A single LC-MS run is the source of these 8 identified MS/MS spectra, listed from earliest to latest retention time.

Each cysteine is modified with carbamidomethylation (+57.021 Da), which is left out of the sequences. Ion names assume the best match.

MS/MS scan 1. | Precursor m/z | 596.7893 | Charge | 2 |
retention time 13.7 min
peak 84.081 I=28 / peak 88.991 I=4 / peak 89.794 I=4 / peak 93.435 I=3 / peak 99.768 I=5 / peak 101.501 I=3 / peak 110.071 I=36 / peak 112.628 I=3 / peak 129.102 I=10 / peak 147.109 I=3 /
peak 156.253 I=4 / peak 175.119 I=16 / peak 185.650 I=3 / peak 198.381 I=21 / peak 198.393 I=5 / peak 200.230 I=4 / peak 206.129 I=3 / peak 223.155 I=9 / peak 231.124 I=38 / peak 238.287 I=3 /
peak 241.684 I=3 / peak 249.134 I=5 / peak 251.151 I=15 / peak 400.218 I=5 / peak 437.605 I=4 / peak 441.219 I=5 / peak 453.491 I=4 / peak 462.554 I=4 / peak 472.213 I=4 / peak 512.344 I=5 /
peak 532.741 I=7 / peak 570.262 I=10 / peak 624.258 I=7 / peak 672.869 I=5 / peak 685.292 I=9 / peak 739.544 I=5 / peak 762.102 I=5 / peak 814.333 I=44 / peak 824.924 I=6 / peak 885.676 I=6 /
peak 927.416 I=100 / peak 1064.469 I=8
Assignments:
mz,ion
175.12,y1 +R
441.22,y3 +HE
570.26,y4 +E
685.29,y5 +D
814.33,y6 +E
927.42,y7 +L
1064.47,y8 +H
532.74,y8++
249.13,b2-NH3
223.16,internal-HL-CO
251.15,internal-HL
84.08,immonium K-NH3
110.07,immonium H
First choice: KHLEDEHER [confident, 99%]
Monoisotopic mass: 1191.5632 Da | Backbone bonds with an ion: 7 of 8 | Stretches of unproven order: H7-E8

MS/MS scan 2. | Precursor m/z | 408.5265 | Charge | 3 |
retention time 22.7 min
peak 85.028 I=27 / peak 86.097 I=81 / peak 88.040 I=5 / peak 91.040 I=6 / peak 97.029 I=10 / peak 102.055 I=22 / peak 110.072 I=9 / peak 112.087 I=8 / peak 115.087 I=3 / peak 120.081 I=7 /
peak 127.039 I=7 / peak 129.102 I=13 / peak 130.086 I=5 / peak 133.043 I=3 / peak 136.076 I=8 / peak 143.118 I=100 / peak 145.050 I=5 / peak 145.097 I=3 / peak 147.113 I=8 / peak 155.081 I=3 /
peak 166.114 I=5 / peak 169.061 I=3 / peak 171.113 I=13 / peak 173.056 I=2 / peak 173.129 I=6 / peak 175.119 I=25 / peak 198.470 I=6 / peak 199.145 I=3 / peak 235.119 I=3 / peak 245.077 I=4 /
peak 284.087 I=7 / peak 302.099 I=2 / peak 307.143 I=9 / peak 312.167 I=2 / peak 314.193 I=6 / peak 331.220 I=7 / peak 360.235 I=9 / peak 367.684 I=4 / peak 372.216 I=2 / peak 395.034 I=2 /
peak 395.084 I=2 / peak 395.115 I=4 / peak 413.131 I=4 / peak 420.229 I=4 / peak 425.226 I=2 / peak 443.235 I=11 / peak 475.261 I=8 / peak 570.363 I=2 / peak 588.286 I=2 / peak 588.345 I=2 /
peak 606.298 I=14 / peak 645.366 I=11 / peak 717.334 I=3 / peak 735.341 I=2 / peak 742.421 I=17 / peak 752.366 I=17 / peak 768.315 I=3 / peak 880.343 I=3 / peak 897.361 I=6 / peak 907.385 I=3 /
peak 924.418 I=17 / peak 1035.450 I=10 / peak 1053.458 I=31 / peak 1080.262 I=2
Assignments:
mz,ion
175.12,y1 +R
331.22,y2 +R
166.11,y2++
312.17,y4++ +YE
752.37,y5 +E
924.42,y7 +GD
1053.46,y8 +E
171.11,b2 +GI
314.19,y2-NH3
443.24,y3-NH3
606.30,y4-NH3
735.34,y5-NH3
367.68,y5-H2O++
907.39,y7-NH3
1035.45,y8-H2O
143.12,a2
173.06,internal-GD
245.08,internal-DE
284.09,internal-EGD-H2O
302.10,internal-EGD
86.10,immonium L/I
88.04,immonium D
102.06,immonium E
112.09,immonium R-NH3
136.08,immonium Y
First choice: GIEGDEYERR [confident, 99%]
Monoisotopic mass: 1222.5578 Da | Backbone bonds with an ion: 6 of 9 | Stretches of unproven order: G1-I2, G4-D5, Y7-E8

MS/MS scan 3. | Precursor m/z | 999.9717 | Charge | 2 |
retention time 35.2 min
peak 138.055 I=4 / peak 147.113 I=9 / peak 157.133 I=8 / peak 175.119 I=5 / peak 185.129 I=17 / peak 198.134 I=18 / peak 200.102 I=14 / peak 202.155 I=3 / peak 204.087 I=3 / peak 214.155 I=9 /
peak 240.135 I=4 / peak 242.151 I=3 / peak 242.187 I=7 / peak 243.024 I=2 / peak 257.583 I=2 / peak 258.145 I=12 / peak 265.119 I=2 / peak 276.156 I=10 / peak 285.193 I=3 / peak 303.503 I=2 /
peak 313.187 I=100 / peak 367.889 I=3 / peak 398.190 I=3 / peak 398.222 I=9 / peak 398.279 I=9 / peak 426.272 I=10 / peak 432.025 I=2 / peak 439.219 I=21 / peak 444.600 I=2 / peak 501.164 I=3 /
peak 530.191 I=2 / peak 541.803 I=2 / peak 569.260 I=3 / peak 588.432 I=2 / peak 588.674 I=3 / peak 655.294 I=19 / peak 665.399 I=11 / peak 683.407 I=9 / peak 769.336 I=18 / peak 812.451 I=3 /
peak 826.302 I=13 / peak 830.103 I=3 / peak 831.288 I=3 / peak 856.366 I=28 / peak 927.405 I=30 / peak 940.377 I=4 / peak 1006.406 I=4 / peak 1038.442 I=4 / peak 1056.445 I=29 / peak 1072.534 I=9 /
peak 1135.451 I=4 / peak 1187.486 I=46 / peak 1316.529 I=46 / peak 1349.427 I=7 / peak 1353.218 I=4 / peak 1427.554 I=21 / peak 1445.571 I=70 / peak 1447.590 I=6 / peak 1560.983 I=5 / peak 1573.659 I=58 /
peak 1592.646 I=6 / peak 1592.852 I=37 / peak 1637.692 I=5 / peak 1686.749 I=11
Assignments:
mz,ion
147.11,y1 +K
276.16,y2 +E
439.22,y3 +Y
655.29,y5 +SE
769.34,y6 +N
856.37,y7 +S
927.41,y8 +A
1056.45,y9 +E
1187.49,y10 +M
1316.53,y11 +E
1445.57,y12 +E
1573.66,y13 +K
1686.75,y14 +I
185.13,b2 +IA
313.19,b3 +Q
426.27,b4 +I
683.41,b6 +KE
812.45,b7 +E
1072.53,b9 +ME
258.15,y2-H2O
1038.44,y9-H2O
1427.55,y12-H2O
665.40,b6-H2O
157.13,a2
285.19,a3
398.28,a4
200.10,internal-AQ
214.16,internal-QI-CO
242.15,internal-QI
242.19,internal-IK
First choice: IAQIKEEMEASNSEYEK [confident, 99%]
Monoisotopic mass: 1997.9252 Da | Backbone bonds with an ion: 14 of 16 | Stretches of unproven order: I1-A2, S13-E14

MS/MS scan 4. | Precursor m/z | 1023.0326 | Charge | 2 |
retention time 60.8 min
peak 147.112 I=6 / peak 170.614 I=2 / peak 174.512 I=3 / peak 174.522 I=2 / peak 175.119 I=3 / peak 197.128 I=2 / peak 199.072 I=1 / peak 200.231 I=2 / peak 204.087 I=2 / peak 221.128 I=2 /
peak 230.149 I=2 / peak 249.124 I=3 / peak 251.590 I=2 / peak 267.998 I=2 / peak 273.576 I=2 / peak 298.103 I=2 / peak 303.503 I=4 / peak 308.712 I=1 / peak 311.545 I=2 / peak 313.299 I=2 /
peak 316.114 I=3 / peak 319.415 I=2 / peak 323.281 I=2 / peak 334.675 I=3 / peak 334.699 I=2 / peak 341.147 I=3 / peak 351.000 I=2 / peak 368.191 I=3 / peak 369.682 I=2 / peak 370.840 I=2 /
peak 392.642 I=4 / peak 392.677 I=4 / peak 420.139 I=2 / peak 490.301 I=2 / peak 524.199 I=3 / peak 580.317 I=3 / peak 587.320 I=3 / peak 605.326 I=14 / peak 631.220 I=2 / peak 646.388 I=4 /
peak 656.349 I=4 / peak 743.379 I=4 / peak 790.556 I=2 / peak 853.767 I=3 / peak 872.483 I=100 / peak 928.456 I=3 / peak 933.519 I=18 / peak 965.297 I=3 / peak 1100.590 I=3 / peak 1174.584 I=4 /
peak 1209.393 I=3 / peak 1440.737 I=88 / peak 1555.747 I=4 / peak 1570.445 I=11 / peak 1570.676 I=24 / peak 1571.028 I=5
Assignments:
mz,ion
175.12,y1 +R
646.39,y6
872.48,y8 +PE
1100.59,y10 +ID
1440.74,y13 +PNE
1555.75,y14 +D
230.15,b2 +KT
490.30,b4 +FL
605.33,b5 +D
587.32,b5-H2O
221.13,internal-TF-CO
249.12,internal-TF
341.15,internal-PNE
First choice: KTFLDPNEIDPEGLTSLR [probable, 90%]
Monoisotopic mass: 2044.0477 Da | Backbone bonds with an ion: 7 of 17 | Stretches of unproven order: K1-T2, F3-L4, P6-E8, I9-D10, P11-E12, G13-L17

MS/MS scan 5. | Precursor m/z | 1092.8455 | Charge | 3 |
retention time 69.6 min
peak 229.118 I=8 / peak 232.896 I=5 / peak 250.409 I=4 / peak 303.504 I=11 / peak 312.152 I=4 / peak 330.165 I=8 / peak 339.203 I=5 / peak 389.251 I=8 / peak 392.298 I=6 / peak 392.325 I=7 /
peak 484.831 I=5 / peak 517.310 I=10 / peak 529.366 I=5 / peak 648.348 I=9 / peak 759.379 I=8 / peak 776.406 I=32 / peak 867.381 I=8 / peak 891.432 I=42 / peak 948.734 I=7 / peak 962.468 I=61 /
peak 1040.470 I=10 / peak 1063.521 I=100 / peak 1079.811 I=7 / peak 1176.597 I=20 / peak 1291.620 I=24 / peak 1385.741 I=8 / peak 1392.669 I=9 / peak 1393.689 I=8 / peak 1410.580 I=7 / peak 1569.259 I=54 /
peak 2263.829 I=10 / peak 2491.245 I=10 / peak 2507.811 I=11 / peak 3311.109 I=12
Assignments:
mz,ion
389.25,y3 +TLR
517.31,y4 +Q
648.35,y5 +M
776.41,y6 +Q
891.43,y7 +D
962.47,y8 +A
1063.52,y9 +T
1176.60,y10 +L
1291.62,y11 +D
1392.67,y12 +T
759.38,y6-NH3
229.12,internal-DL
312.15,internal-DLT-H2O
330.17,internal-DLT
First choice: ALACFNLETKDDYDDLTDLTADQMQTLR [probable, 90%]
Monoisotopic mass: 3275.4962 Da | Backbone bonds with an ion: 10 of 27 | Stretches of unproven order: A1-L16, T26-R28

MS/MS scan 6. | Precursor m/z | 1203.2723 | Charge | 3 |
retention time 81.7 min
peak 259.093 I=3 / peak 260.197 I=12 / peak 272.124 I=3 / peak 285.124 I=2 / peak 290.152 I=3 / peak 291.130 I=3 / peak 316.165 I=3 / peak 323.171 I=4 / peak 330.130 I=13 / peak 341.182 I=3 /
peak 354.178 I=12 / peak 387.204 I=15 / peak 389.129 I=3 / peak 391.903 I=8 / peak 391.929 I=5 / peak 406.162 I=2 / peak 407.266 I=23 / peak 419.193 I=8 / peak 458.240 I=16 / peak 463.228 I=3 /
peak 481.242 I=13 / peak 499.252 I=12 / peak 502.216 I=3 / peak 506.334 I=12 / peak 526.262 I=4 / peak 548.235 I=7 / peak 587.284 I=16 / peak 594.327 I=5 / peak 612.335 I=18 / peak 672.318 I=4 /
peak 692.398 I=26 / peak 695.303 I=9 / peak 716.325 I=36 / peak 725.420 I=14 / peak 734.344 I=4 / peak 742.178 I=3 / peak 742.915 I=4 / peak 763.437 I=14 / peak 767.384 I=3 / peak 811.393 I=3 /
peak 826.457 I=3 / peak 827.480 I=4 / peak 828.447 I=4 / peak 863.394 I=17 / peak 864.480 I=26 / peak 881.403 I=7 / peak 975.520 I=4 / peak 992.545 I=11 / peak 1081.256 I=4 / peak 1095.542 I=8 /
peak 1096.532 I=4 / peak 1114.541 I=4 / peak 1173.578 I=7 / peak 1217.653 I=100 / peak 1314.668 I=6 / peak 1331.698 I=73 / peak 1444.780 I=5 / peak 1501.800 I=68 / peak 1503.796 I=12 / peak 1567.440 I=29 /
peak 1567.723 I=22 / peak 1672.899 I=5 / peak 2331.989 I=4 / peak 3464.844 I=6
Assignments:
mz,ion
260.20,y2 +LK
407.27,y3 +F
506.33,y4 +V
692.40,y6 +GE
763.44,y7 +A
864.48,y8 +T
992.55,y9 +Q
1217.65,y11 +PQ
1331.70,y12 +N
1444.78,y13 +I
1501.80,y14 +G
290.15,b3 +FAA
419.19,b4 +E
548.24,b5 +E
695.30,b6 +F
881.40,b8 +SV
975.52,y9-NH3
1314.67,y12-NH3
863.39,b8-H2O
259.09,internal-EE
272.12,internal-AAE
330.13,internal-AEE
341.18,internal-PAAT
354.18,internal-PQQ
389.13,internal-TDDG
406.16,internal-EEF
499.25,internal-PAATSA
526.26,internal-PQQTA
First choice: FAAEEFSVPAATSAIITDDGIGINPQQTAGEVFLK [probable, 90%]
Monoisotopic mass: 3606.8094 Da | Backbone bonds with an ion: 16 of 34 | Stretches of unproven order: F1-A3, S7-V8, P9-I21, P25-Q26, G30-E31, L34-K35

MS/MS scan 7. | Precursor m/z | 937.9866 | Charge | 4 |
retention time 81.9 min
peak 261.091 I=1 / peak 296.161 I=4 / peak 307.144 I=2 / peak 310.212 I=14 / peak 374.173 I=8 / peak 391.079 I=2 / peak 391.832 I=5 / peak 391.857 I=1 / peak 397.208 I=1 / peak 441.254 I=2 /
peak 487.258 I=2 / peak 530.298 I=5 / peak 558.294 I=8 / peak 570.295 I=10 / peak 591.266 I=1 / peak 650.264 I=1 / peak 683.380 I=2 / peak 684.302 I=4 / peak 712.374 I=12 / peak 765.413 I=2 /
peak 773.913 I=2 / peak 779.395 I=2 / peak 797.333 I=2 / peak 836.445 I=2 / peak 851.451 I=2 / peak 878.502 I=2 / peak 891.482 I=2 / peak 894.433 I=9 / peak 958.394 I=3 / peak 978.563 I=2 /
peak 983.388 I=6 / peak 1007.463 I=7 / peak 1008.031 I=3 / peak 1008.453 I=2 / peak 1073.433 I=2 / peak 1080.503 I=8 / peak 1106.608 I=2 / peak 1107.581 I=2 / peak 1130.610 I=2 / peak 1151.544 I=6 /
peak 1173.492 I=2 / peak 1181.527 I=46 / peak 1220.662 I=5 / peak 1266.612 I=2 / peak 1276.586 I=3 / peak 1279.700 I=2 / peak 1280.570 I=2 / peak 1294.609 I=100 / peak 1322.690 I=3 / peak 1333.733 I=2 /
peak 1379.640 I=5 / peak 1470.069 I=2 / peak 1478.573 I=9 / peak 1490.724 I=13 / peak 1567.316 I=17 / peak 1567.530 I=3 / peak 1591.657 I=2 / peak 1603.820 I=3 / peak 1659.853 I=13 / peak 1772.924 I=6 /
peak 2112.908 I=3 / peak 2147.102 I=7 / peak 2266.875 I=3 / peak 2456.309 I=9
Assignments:
mz,ion
487.26,y4
712.37,y6 +PQ
1659.85,y15
1772.92,y16 +I
1008.03,y18++ +EI
836.45,b7
1181.53,b10 +DDD
591.27,b10++
1294.61,b11 +I
1490.72,b13 +PV
1603.82,b14 +L
851.45,y7-NH3
1276.59,b11-H2O
1266.61,a11
261.09,internal-ME
310.21,internal-IPV
374.17,internal-LME
441.25,internal-PVLM
570.30,internal-PVLME
683.38,internal-PVLMEI
First choice: VVIQCVHDDDIPVLMEIINSYGGSLIRPQSPQR [probable, 90%]
Monoisotopic mass: 3747.9077 Da | Backbone bonds with an ion: 10 of 32 | Stretches of unproven order: V1-H7, P12-V13, E16-I17, N19-R27, P28-Q29, S30-R33
Probably co-isolated: APEFIPPLIESQIVEAGEPITFECK [z=3] - y2 307.14, b5 558.29, y5 684.30, y7 894.43, b9 978.56, y9 1080.50, y10 1151.54, b12 1322.69

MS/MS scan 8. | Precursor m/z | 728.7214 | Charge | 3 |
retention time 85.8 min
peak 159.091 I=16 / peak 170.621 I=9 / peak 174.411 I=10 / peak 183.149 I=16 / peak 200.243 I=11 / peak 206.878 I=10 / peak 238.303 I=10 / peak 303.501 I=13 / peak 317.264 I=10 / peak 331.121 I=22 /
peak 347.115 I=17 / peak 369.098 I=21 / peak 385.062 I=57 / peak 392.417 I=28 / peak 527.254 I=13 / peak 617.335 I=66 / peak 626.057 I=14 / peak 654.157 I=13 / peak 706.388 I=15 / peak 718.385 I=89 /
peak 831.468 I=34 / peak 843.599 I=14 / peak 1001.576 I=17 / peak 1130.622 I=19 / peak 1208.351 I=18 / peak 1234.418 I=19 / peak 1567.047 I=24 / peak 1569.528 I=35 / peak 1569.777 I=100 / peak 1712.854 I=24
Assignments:
mz,ion
617.34,y6
718.39,y7 +T
831.47,y8 +I
1001.58,y10 +GL
1130.62,y11 +E
331.12,b3 +TND
First choice: TNDPITADLIEGLITGSNLAR [probable, 90%]
Monoisotopic mass: 2183.1434 Da | Backbone bonds with an ion: 6 of 20 | Stretches of unproven order: T1-D3, P4-I10, G12-L13, G16-R21

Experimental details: The sample was sourced from Schistosoma mansoni. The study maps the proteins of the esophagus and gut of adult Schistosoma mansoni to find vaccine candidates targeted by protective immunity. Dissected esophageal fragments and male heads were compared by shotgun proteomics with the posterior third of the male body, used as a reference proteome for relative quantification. Experimental condition: material: esophageal fragment; time: adult, 45 days after mouse infection. Digestion was done with trypsin.